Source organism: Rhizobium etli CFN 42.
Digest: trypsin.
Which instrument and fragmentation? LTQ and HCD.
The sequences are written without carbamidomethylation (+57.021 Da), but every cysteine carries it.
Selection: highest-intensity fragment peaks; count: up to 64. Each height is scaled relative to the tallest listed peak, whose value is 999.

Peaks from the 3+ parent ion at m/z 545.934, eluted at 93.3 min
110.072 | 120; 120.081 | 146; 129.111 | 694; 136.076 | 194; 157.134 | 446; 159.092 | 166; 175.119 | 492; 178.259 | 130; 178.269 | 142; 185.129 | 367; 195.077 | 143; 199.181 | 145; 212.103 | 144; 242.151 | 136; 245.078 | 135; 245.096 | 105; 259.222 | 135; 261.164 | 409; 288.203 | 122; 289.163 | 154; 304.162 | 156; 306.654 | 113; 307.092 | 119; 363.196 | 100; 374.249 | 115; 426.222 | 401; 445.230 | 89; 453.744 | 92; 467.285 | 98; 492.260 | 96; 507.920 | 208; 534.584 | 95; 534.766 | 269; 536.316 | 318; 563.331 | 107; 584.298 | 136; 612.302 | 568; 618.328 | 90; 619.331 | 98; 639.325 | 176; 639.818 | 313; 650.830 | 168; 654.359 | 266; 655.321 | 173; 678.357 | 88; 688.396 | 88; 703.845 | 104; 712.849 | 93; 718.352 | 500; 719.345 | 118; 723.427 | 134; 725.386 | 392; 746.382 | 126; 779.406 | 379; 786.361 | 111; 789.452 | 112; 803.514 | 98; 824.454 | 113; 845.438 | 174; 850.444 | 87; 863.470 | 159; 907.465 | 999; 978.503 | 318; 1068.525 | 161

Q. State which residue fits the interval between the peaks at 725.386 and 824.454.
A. For a gap of 99.068, the match is valine (V), with residue mass 99.068.

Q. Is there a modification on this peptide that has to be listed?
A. No, none.

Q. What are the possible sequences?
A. NPEQVDEVLWHNR [0.99]

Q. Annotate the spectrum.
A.
- Imm-H, 110.072
- Imm-W, 159.092
- y1, 175.119
- b2-NH3, 195.077
- b2, 212.103
- y2, 289.163
- y4++, 306.654
- y5++, 363.196
- y3, 426.222
- y12+++, 507.920
- y8++, 534.766
- y9++, 584.298
- y4, 612.302
- y10-H2O++, 639.325
- y10-NH3++, 639.818
- y11-H2O++, 703.845
- y11++, 712.849
- y5, 725.386
- y6, 824.454
- y8, 1068.525